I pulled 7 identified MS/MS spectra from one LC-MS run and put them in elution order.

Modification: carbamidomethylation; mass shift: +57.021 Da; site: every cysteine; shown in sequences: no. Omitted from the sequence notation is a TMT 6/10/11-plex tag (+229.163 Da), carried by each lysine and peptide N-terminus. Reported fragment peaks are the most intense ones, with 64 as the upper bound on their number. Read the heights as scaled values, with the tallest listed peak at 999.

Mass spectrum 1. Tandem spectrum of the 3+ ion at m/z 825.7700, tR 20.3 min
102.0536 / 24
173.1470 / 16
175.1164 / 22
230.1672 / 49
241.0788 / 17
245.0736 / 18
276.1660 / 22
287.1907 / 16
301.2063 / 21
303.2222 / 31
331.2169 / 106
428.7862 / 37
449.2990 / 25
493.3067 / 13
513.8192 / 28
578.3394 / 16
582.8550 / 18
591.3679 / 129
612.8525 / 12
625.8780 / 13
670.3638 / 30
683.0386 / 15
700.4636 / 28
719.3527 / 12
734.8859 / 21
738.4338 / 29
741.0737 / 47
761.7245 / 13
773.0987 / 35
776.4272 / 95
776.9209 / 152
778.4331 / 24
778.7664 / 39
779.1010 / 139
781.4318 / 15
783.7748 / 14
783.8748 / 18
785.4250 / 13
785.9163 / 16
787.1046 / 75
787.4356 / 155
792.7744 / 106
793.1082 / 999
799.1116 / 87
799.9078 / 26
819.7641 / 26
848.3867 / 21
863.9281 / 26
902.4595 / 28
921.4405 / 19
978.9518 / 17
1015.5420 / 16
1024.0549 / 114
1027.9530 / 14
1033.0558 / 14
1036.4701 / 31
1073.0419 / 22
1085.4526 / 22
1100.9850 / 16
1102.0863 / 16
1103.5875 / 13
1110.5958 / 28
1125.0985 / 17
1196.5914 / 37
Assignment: TPVCSQPQS[+79.9663]PVERPAKR
Confidence: 99%
PTMs: phosphorylation on S9
Precursor mass error: +0.4 ppm
Residues the ladder does not order: P2-Q6, P7-S9, P10-V11, P14-K16
Peak assignments:
102.0536 / 24 <immonium E>
173.1470 / 16 <unassigned>
175.1164 / 22 <y(1)>
230.1672 / 49 <cleaved tag>
241.0788 / 17 <unassigned>
245.0736 / 18 <unassigned>
276.1660 / 22 <unassigned>
287.1907 / 16 <unassigned>
301.2063 / 21 <unassigned>
303.2222 / 31 <a(1)>
331.2169 / 106 <b(1)>
428.7862 / 37 <y(5)^2+>
449.2990 / 25 <unassigned>
493.3067 / 13 <y(6)^2+>
513.8192 / 28 <unassigned>
578.3394 / 16 <unassigned>
582.8550 / 18 <y(8)-17^2+>
591.3679 / 129 <y(8)^2+>
612.8525 / 12 <unassigned>
625.8780 / 13 <y(9)-98^2+>
670.3638 / 30 <unassigned>
683.0386 / 15 <unassigned>
700.4636 / 28 <y(4)>
719.3527 / 12 <unassigned>
734.8859 / 21 <unassigned>
738.4338 / 29 <y(11)-98^2+>
741.0737 / 47 <unassigned>
761.7245 / 13 <unassigned>
773.0987 / 35 <unassigned>
776.4272 / 95 <unassigned>
776.9209 / 152 <unassigned>
778.4331 / 24 <unassigned>
778.7664 / 39 <unassigned>
779.1010 / 139 <unassigned>
781.4318 / 15 <unassigned>
783.7748 / 14 <unassigned>
783.8748 / 18 <unassigned>
785.4250 / 13 <unassigned>
785.9163 / 16 <unassigned>
787.1046 / 75 <unassigned>
787.4356 / 155 <unassigned>
792.7744 / 106 <unassigned>
793.1082 / 999 <precursor-98^3+>
799.1116 / 87 <unassigned>
799.9078 / 26 <unassigned>
819.7641 / 26 <precursor-18^3+>
848.3867 / 21 <unassigned>
863.9281 / 26 <unassigned>
902.4595 / 28 <b(6)>
921.4405 / 19 <unassigned>
978.9518 / 17 <unassigned>
1015.5420 / 16 <unassigned>
1024.0549 / 114 <y(16)-98^2+>
1027.9530 / 14 <unassigned>
1033.0558 / 14 <unassigned>
1036.4701 / 31 <unassigned>
1073.0419 / 22 <y(16)^2+>
1085.4526 / 22 <unassigned>
1100.9850 / 16 <unassigned>
1102.0863 / 16 <unassigned>
1103.5875 / 13 <unassigned>
1110.5958 / 28 <unassigned>
1125.0985 / 17 <unassigned>
1196.5914 / 37 <b(9)-98>

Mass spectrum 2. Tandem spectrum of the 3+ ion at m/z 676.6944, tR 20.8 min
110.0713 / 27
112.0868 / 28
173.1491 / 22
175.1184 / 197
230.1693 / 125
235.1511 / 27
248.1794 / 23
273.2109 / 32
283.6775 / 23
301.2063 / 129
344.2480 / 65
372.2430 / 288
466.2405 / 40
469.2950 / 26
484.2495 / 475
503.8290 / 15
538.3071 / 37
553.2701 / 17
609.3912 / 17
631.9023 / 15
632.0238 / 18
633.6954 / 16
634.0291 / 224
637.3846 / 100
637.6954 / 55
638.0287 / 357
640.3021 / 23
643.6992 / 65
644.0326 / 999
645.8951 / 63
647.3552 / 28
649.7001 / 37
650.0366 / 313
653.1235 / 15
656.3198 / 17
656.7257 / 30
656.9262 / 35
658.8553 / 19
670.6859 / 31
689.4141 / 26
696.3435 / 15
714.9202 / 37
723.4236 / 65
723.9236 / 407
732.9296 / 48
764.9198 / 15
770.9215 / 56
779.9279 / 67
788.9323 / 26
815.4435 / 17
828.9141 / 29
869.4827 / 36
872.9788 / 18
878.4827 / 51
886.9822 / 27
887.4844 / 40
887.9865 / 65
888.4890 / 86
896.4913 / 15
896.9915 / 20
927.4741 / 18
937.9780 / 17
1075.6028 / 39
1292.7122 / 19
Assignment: AAPPAPAQKSS[+79.9663]PPDR
Confidence: 99%
PTMs: phosphorylation on S11
Precursor mass error: +0.3 ppm
Residues the ladder does not order: P4-A5, P6-K9, P12-D14
Peak assignments:
110.0713 / 27 <unassigned>
112.0868 / 28 <immonium R-17>
173.1491 / 22 <unassigned>
175.1184 / 197 <y(1)>
230.1693 / 125 <cleaved tag>
235.1511 / 27 <unassigned>
248.1794 / 23 <unassigned>
273.2109 / 32 <a(1)>
283.6775 / 23 <unassigned>
301.2063 / 129 <b(1)>
344.2480 / 65 <a(2)>
372.2430 / 288 <b(2)>
466.2405 / 40 <y(4)-18>
469.2950 / 26 <b(3)>
484.2495 / 475 <y(4)>
503.8290 / 15 <unassigned>
538.3071 / 37 <unassigned>
553.2701 / 17 <y(5)-98>
609.3912 / 17 <a(5)>
631.9023 / 15 <unassigned>
632.0238 / 18 <unassigned>
633.6954 / 16 <unassigned>
634.0291 / 224 <unassigned>
637.3846 / 100 <b(5)>
637.6954 / 55 <unassigned>
638.0287 / 357 <unassigned>
640.3021 / 23 <y(6)-98>
643.6992 / 65 <unassigned>
644.0326 / 999 <precursor-98^3+>
645.8951 / 63 <b(9)^2+>
647.3552 / 28 <y(10)-98^2+>
649.7001 / 37 <unassigned>
650.0366 / 313 <unassigned>
653.1235 / 15 <unassigned>
656.3198 / 17 <unassigned>
656.7257 / 30 <unassigned>
656.9262 / 35 <unassigned>
658.8553 / 19 <unassigned>
670.6859 / 31 <precursor-18^3+>
689.4141 / 26 <b(10)^2+>
696.3435 / 15 <y(10)^2+>
714.9202 / 37 <unassigned>
723.4236 / 65 <unassigned>
723.9236 / 407 <b(11)-98^2+>
732.9296 / 48 <unassigned>
764.9198 / 15 <unassigned>
770.9215 / 56 <unassigned>
779.9279 / 67 <y(13)-98^2+>
788.9323 / 26 <unassigned>
815.4435 / 17 <y(14)-98^2+>
828.9141 / 29 <y(13)^2+>
869.4827 / 36 <unassigned>
872.9788 / 18 <unassigned>
878.4827 / 51 <b(14)-98^2+>
886.9822 / 27 <unassigned>
887.4844 / 40 <unassigned>
887.9865 / 65 <unassigned>
888.4890 / 86 <unassigned>
896.4913 / 15 <unassigned>
896.9915 / 20 <unassigned>
927.4741 / 18 <b(14)^2+>
937.9780 / 17 <unassigned>
1075.6028 / 39 <unassigned>
1292.7122 / 19 <unassigned>

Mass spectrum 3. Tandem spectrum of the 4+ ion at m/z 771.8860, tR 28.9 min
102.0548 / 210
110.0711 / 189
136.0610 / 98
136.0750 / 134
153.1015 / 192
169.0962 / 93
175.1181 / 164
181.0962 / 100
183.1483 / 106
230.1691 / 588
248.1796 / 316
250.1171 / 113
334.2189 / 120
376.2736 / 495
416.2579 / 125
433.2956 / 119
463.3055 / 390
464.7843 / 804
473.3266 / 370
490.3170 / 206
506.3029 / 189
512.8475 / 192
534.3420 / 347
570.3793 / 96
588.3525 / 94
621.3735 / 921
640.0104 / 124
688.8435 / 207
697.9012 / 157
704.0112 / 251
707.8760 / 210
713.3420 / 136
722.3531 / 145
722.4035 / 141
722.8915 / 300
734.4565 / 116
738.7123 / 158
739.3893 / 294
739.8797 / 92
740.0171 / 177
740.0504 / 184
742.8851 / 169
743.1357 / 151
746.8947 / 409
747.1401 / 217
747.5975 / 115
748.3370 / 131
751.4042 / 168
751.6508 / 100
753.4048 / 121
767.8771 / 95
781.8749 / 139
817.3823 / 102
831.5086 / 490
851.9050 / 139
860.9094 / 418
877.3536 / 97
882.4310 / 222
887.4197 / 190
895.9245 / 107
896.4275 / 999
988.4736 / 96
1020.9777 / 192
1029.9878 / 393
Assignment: NECEDAAKGEASAPST[+79.9663]PPISASK
Confidence: 85%
Also possible: NECEDAAKGEASAPS[+79.9663]TPPISASK, 10%
The fragments leave the site open.
PTMs: phosphorylation on T16
Precursor mass error: +1.9 ppm
Residues the ladder does not order: N1-D5, A6-K8, G9-E10, A11-S12, P14-S15
Peak assignments, taking the likeliest candidate:
102.0548 / 210 <immonium E>
110.0711 / 189 <unassigned>
136.0610 / 98 <unassigned>
136.0750 / 134 <unassigned>
153.1015 / 192 <unassigned>
169.0962 / 93 <internal AP>
175.1181 / 164 <unassigned>
181.0962 / 100 <unassigned>
183.1483 / 106 <unassigned>
230.1691 / 588 <cleaved tag>
248.1796 / 316 <unassigned>
250.1171 / 113 <unassigned>
334.2189 / 120 <unassigned>
376.2736 / 495 <y(1)>
416.2579 / 125 <y(6)^2+>
433.2956 / 119 <unassigned>
463.3055 / 390 <y(2)>
464.7843 / 804 <y(7)^2+>
473.3266 / 370 <unassigned>
490.3170 / 206 <unassigned>
506.3029 / 189 <y(8)-98^2+>
512.8475 / 192 <unassigned>
534.3420 / 347 <y(3)>
570.3793 / 96 <unassigned>
588.3525 / 94 <unassigned>
621.3735 / 921 <y(4)>
640.0104 / 124 <unassigned>
688.8435 / 207 <b(8)^2+>
697.9012 / 157 <unassigned>
704.0112 / 251 <unassigned>
707.8760 / 210 <unassigned>
713.3420 / 136 <unassigned>
722.3531 / 145 <unassigned>
722.4035 / 141 <unassigned>
722.8915 / 300 <unassigned>
734.4565 / 116 <y(5)>
738.7123 / 158 <unassigned>
739.3893 / 294 <unassigned>
739.8797 / 92 <unassigned>
740.0171 / 177 <unassigned>
740.0504 / 184 <unassigned>
742.8851 / 169 <unassigned>
743.1357 / 151 <unassigned>
746.8947 / 409 <unassigned>
747.1401 / 217 <unassigned>
747.5975 / 115 <unassigned>
748.3370 / 131 <unassigned>
751.4042 / 168 <unassigned>
751.6508 / 100 <unassigned>
753.4048 / 121 <unassigned>
767.8771 / 95 <unassigned>
781.8749 / 139 <b(10)^2+>
817.3823 / 102 <unassigned>
831.5086 / 490 <y(6)>
851.9050 / 139 <b(12)-18^2+>
860.9094 / 418 <b(12)^2+>
877.3536 / 97 <b(5)>
882.4310 / 222 <unassigned>
887.4197 / 190 <b(13)-18^2+>
895.9245 / 107 <unassigned>
896.4275 / 999 <b(13)^2+>
988.4736 / 96 <b(15)^2+>
1020.9777 / 192 <unassigned>
1029.9878 / 393 <b(16)-98^2+>

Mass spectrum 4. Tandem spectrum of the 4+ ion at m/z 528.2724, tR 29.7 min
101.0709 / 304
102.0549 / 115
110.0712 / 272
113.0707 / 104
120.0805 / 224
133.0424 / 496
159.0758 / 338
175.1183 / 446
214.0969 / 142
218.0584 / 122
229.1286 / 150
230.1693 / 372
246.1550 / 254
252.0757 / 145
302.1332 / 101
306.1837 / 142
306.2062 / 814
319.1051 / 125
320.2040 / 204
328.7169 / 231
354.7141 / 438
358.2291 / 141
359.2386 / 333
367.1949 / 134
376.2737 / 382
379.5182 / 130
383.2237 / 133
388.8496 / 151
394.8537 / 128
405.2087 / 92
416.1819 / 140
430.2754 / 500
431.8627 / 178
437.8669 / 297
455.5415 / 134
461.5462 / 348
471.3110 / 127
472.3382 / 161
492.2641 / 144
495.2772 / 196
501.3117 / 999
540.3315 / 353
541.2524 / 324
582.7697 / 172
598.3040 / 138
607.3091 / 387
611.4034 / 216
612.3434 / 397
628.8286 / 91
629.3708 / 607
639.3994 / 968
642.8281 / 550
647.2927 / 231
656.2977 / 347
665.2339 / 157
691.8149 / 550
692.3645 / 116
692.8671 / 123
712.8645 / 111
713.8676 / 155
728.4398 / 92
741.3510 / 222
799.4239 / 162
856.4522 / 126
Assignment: YRS[+79.9663]DIHTEAVQAALAR
Confidence: 99%
PTMs: phosphorylation on S3
Precursor mass error: +1.6 ppm
Residues the ladder does not order: Y1-D4, I5-H6
Peak assignments:
101.0709 / 304 <immonium Q>
102.0549 / 115 <immonium E>
110.0712 / 272 <immonium H>
113.0707 / 104 <unassigned>
120.0805 / 224 <unassigned>
133.0424 / 496 <unassigned>
159.0758 / 338 <unassigned>
175.1183 / 446 <y(1)>
214.0969 / 142 <unassigned>
218.0584 / 122 <unassigned>
229.1286 / 150 <y(2)-17>
230.1693 / 372 <cleaved tag>
246.1550 / 254 <y(2)>
252.0757 / 145 <unassigned>
302.1332 / 101 <internal TEA>
306.1837 / 142 <unassigned>
306.2062 / 814 <unassigned>
319.1051 / 125 <unassigned>
320.2040 / 204 <unassigned>
328.7169 / 231 <unassigned>
354.7141 / 438 <unassigned>
358.2291 / 141 <unassigned>
359.2386 / 333 <y(3)>
367.1949 / 134 <b(4)-98^2+>
376.2737 / 382 <unassigned>
379.5182 / 130 <unassigned>
383.2237 / 133 <unassigned>
388.8496 / 151 <unassigned>
394.8537 / 128 <b(7)^3+>
405.2087 / 92 <unassigned>
416.1819 / 140 <b(4)^2+>
430.2754 / 500 <y(4)>
431.8627 / 178 <unassigned>
437.8669 / 297 <b(8)^3+>
455.5415 / 134 <unassigned>
461.5462 / 348 <b(9)^3+>
471.3110 / 127 <unassigned>
472.3382 / 161 <unassigned>
492.2641 / 144 <b(6)-98^2+>
495.2772 / 196 <unassigned>
501.3117 / 999 <y(5)>
540.3315 / 353 <unassigned>
541.2524 / 324 <b(6)^2+>
582.7697 / 172 <b(7)-18^2+>
598.3040 / 138 <unassigned>
607.3091 / 387 <b(8)-98^2+>
611.4034 / 216 <unassigned>
612.3434 / 397 <y(6)-17>
628.8286 / 91 <unassigned>
629.3708 / 607 <y(6)>
639.3994 / 968 <unassigned>
642.8281 / 550 <b(9)-98^2+>
647.2927 / 231 <b(8)-18^2+>
656.2977 / 347 <b(8)^2+>
665.2339 / 157 <unassigned>
691.8149 / 550 <b(9)^2+>
692.3645 / 116 <b(10)-98^2+>
692.8671 / 123 <b(10)-98^2+ iso1>
712.8645 / 111 <unassigned>
713.8676 / 155 <unassigned>
728.4398 / 92 <y(7)>
741.3510 / 222 <b(10)^2+>
799.4239 / 162 <unassigned>
856.4522 / 126 <unassigned>

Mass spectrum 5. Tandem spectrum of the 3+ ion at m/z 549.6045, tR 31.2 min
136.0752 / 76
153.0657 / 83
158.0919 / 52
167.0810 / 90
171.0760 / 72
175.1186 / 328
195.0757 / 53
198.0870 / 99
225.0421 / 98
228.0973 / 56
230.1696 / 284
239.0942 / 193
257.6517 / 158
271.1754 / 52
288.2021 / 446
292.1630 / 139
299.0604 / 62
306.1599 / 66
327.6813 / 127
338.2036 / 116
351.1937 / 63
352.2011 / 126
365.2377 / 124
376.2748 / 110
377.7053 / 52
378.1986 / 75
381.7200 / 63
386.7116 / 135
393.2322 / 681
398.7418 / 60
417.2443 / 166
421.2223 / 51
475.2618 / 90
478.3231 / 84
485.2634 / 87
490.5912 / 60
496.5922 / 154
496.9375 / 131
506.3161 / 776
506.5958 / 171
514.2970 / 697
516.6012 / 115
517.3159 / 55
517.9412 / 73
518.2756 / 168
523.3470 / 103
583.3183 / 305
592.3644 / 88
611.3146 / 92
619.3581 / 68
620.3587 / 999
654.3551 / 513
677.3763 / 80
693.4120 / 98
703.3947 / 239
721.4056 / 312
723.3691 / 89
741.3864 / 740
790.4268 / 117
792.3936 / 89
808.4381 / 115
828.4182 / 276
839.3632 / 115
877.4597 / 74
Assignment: YLNTSSAS[+79.9663]PELR
Confidence: 99%
PTMs: phosphorylation on S8
Precursor mass error: +0.1 ppm
Residues the ladder does not order: S6-S8
Peak assignments:
136.0752 / 76 <immonium Y>
153.0657 / 83 <unassigned>
158.0919 / 52 <y(1)-17>
167.0810 / 90 <unassigned>
171.0760 / 72 <unassigned>
175.1186 / 328 <y(1)>
195.0757 / 53 <unassigned>
198.0870 / 99 <unassigned>
225.0421 / 98 <unassigned>
228.0973 / 56 <unassigned>
230.1696 / 284 <cleaved tag>
239.0942 / 193 <unassigned>
257.6517 / 158 <y(4)^2+>
271.1754 / 52 <y(2)-17>
288.2021 / 446 <y(2)>
292.1630 / 139 <y(5)-98^2+>
299.0604 / 62 <unassigned>
306.1599 / 66 <unassigned>
327.6813 / 127 <y(6)-98^2+>
338.2036 / 116 <unassigned>
351.1937 / 63 <unassigned>
352.2011 / 126 <unassigned>
365.2377 / 124 <a(1)>
376.2748 / 110 <unassigned>
377.7053 / 52 <unassigned>
378.1986 / 75 <unassigned>
381.7200 / 63 <unassigned>
386.7116 / 135 <unassigned>
393.2322 / 681 <b(1)>
398.7418 / 60 <unassigned>
417.2443 / 166 <y(3)>
421.2223 / 51 <unassigned>
475.2618 / 90 <unassigned>
478.3231 / 84 <a(2)>
485.2634 / 87 <unassigned>
490.5912 / 60 <unassigned>
496.5922 / 154 <unassigned>
496.9375 / 131 <unassigned>
506.3161 / 776 <b(2)>
506.5958 / 171 <unassigned>
514.2970 / 697 <y(4)>
516.6012 / 115 <unassigned>
517.3159 / 55 <unassigned>
517.9412 / 73 <unassigned>
518.2756 / 168 <unassigned>
523.3470 / 103 <unassigned>
583.3183 / 305 <y(5)-98>
592.3644 / 88 <a(3)>
611.3146 / 92 <unassigned>
619.3581 / 68 <unassigned>
620.3587 / 999 <b(3)>
654.3551 / 513 <y(6)-98>
677.3763 / 80 <unassigned>
693.4120 / 98 <a(4)>
703.3947 / 239 <b(4)-18>
721.4056 / 312 <b(4)>
723.3691 / 89 <unassigned>
741.3864 / 740 <y(7)-98>
790.4268 / 117 <b(5)-18>
792.3936 / 89 <unassigned>
808.4381 / 115 <b(5)>
828.4182 / 276 <y(8)-98>
839.3632 / 115 <y(7)>
877.4597 / 74 <b(6)-18>

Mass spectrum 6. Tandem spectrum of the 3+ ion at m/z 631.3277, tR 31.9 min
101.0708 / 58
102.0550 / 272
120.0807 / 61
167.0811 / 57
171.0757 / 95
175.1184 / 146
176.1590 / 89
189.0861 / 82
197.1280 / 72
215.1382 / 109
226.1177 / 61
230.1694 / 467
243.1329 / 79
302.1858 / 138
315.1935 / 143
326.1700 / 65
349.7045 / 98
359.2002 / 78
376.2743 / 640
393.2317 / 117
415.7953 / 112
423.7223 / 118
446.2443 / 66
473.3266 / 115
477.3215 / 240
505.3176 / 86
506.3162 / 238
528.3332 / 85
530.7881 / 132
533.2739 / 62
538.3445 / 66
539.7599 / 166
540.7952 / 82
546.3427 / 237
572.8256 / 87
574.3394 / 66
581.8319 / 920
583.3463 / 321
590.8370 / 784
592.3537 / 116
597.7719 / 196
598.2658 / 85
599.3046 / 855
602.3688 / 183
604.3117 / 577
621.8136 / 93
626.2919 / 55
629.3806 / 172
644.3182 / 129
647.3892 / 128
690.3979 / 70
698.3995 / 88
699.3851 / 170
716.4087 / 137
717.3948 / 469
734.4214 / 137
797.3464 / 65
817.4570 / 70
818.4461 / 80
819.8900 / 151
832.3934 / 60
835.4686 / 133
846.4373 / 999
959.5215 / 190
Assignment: SESAIEITSTS[+79.9663]TK
Confidence: 98%
PTMs: phosphorylation on S11
Precursor mass error: +1.0 ppm
Residues the ladder does not order: S1-E2, S9-T10
Peak assignments:
101.0708 / 58 <unassigned>
102.0550 / 272 <immonium E>
120.0807 / 61 <unassigned>
167.0811 / 57 <unassigned>
171.0757 / 95 <unassigned>
175.1184 / 146 <unassigned>
176.1590 / 89 <unassigned>
189.0861 / 82 <unassigned>
197.1280 / 72 <unassigned>
215.1382 / 109 <unassigned>
226.1177 / 61 <unassigned>
230.1694 / 467 <cleaved tag>
243.1329 / 79 <unassigned>
302.1858 / 138 <unassigned>
315.1935 / 143 <unassigned>
326.1700 / 65 <unassigned>
349.7045 / 98 <unassigned>
359.2002 / 78 <unassigned>
376.2743 / 640 <y(1)>
393.2317 / 117 <unassigned>
415.7953 / 112 <unassigned>
423.7223 / 118 <unassigned>
446.2443 / 66 <b(2)>
473.3266 / 115 <unassigned>
477.3215 / 240 <y(2)>
505.3176 / 86 <unassigned>
506.3162 / 238 <unassigned>
528.3332 / 85 <unassigned>
530.7881 / 132 <unassigned>
533.2739 / 62 <b(3)>
538.3445 / 66 <unassigned>
539.7599 / 166 <unassigned>
540.7952 / 82 <unassigned>
546.3427 / 237 <y(3)-98>
572.8256 / 87 <unassigned>
574.3394 / 66 <unassigned>
581.8319 / 920 <unassigned>
583.3463 / 321 <unassigned>
590.8370 / 784 <unassigned>
592.3537 / 116 <unassigned>
597.7719 / 196 <unassigned>
598.2658 / 85 <unassigned>
599.3046 / 855 <unassigned>
602.3688 / 183 <unassigned>
604.3117 / 577 <b(4)>
621.8136 / 93 <unassigned>
626.2919 / 55 <unassigned>
629.3806 / 172 <unassigned>
644.3182 / 129 <y(3)>
647.3892 / 128 <y(4)-98>
690.3979 / 70 <unassigned>
698.3995 / 88 <unassigned>
699.3851 / 170 <b(5)-18>
716.4087 / 137 <unassigned>
717.3948 / 469 <b(5)>
734.4214 / 137 <y(5)-98>
797.3464 / 65 <unassigned>
817.4570 / 70 <unassigned>
818.4461 / 80 <a(6)>
819.8900 / 151 <unassigned>
832.3934 / 60 <y(5)>
835.4686 / 133 <y(6)-98>
846.4373 / 999 <b(6)>
959.5215 / 190 <b(7)>

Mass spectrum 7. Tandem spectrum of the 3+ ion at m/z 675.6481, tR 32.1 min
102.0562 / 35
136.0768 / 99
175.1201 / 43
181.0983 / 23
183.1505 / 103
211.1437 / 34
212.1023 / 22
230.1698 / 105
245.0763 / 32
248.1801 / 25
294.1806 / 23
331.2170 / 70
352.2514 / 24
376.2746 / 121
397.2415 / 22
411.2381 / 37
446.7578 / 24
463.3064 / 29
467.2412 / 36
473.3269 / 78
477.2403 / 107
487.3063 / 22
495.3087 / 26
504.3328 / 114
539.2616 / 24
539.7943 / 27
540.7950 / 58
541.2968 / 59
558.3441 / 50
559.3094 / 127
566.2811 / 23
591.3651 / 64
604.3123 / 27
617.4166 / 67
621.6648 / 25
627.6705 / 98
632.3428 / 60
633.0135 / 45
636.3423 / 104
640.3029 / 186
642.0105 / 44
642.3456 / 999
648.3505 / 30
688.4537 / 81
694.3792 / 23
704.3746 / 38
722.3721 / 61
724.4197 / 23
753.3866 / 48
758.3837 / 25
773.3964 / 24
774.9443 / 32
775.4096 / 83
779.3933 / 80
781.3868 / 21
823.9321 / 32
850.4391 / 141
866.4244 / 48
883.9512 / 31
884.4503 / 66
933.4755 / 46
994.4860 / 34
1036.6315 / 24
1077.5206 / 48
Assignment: TPMYGSQT[+79.9663]PIYGTGSR
Confidence: 99%
PTMs: phosphorylation on T8
Precursor mass error: -2.6 ppm
Residues the ladder does not order: P2-M3, G12-S15
Peak assignments:
102.0562 / 35 <unassigned>
136.0768 / 99 <immonium Y>
175.1201 / 43 <y(1)>
181.0983 / 23 <unassigned>
183.1505 / 103 <unassigned>
211.1437 / 34 <unassigned>
212.1023 / 22 <unassigned>
230.1698 / 105 <cleaved tag>
245.0763 / 32 <unassigned>
248.1801 / 25 <unassigned>
294.1806 / 23 <unassigned>
331.2170 / 70 <b(1)>
352.2514 / 24 <unassigned>
376.2746 / 121 <unassigned>
397.2415 / 22 <unassigned>
411.2381 / 37 <unassigned>
446.7578 / 24 <unassigned>
463.3064 / 29 <unassigned>
467.2412 / 36 <y(9)-98^2+>
473.3269 / 78 <unassigned>
477.2403 / 107 <y(5)>
487.3063 / 22 <unassigned>
495.3087 / 26 <unassigned>
504.3328 / 114 <unassigned>
539.2616 / 24 <unassigned>
539.7943 / 27 <unassigned>
540.7950 / 58 <unassigned>
541.2968 / 59 <b(3)-18>
558.3441 / 50 <unassigned>
559.3094 / 127 <b(3)>
566.2811 / 23 <unassigned>
591.3651 / 64 <unassigned>
604.3123 / 27 <unassigned>
617.4166 / 67 <unassigned>
621.6648 / 25 <unassigned>
627.6705 / 98 <unassigned>
632.3428 / 60 <unassigned>
633.0135 / 45 <unassigned>
636.3423 / 104 <unassigned>
640.3029 / 186 <y(6)>
642.0105 / 44 <unassigned>
642.3456 / 999 <unassigned>
648.3505 / 30 <unassigned>
688.4537 / 81 <unassigned>
694.3792 / 23 <a(4)>
704.3746 / 38 <unassigned>
722.3721 / 61 <b(4)>
724.4197 / 23 <unassigned>
753.3866 / 48 <y(7)>
758.3837 / 25 <unassigned>
773.3964 / 24 <unassigned>
774.9443 / 32 <unassigned>
775.4096 / 83 <unassigned>
779.3933 / 80 <b(5)>
781.3868 / 21 <unassigned>
823.9321 / 32 <unassigned>
850.4391 / 141 <y(8)>
866.4244 / 48 <b(6)>
883.9512 / 31 <unassigned>
884.4503 / 66 <unassigned>
933.4755 / 46 <y(9)-98>
994.4860 / 34 <b(7)>
1036.6315 / 24 <unassigned>
1077.5206 / 48 <b(8)-98>

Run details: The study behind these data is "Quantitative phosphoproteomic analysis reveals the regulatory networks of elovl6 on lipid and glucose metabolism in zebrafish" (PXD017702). The biological material was derived from Danio rerio. The study asks how loss of the fatty acid elongase elovl6 rewires lipid and glucose metabolism in zebrafish liver. Livers of wild-type and elovl6 knockout fish (three fish pooled per sample, three samples per genotype) were analysed by transcriptomics, TMT proteomics and TMT phosphoproteomics. These runs are high-pH fractions of one TMT-labelled, phosphopeptide-enriched pool holding both genotypes. Experimental condition: material: liver; extract: IMAC phosphopeptide enrichment; tmt mix: wild type and elovl6 knockout livers. Proteolysis: trypsin. Tandem mass spectra were obtained on Q Exactive Plus by means of HCD fragmentation.